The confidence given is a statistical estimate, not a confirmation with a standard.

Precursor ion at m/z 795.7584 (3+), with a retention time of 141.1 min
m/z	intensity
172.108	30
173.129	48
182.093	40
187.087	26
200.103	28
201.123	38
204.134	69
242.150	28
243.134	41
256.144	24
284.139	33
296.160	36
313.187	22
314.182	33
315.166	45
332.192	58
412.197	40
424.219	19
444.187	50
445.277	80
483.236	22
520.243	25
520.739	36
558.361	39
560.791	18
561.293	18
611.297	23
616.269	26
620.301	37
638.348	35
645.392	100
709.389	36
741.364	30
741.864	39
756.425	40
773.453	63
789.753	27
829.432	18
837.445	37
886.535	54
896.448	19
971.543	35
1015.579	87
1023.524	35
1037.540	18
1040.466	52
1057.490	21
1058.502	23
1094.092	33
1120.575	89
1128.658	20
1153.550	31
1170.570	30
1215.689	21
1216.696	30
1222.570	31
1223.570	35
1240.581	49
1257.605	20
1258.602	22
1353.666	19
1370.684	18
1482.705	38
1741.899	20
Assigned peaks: 204.134 is y2 +GK, 332.192 is y3 +Q, 445.277 is y4 +L, 558.361 is y5 +L, 645.392 is y6 +S, 773.453 is y7 +Q, 886.535 is y8 +L, 1015.579 is y9 +E, 1128.658 is y10 +I, 1215.689 is y11 +S, 200.103 is b2 +QA, 313.187 is b3 +L, 1057.490 is b9, 1170.570 is b10 +L, 1257.605 is b11 +S, 1370.684 is b12 +I, 314.182 is y3-H2O, 315.166 is y3-NH3, 756.425 is y7-NH3, 182.093 is b2-H2O, 296.160 is b3-NH3, 424.219 is b4-H2O, 1040.466 is b9-NH3, 520.243 is b9-H2O^2, 520.739 is b9-NH3^2, 1153.550 is b10-NH3, 1240.581 is b11-NH3, 620.301 is b11-H2O^2, 1353.666 is b12-NH3, 1482.705 is b13-NH3, 741.364 is b13-H2O^2, 741.864 is b13-NH3^2, 172.108 is a2, 789.753 is parent-H2O^3, 173.129 is internal LS-CO, 201.123 is internal LS, 242.150 is internal LQ, 243.134 is internal LE, 1058.502 is b9+i, 1216.696 is y11+i, 1258.602 is b11+i
ID: QALESERNELSIELQSLLQGK - very strong
Modified residues: none
Formula: C101H173N29O37
Mass error: -0.6 ppm
Intensity explained: 69%
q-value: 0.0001
Observed mass: 2384.253 Da

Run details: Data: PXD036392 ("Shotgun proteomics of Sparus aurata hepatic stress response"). Sample organism: Sparus aurata. Sample details: material: liver; trial: net handling; time: 45 days. The sample was digested using trypsin. What were the spectra measured on? Q Exactive.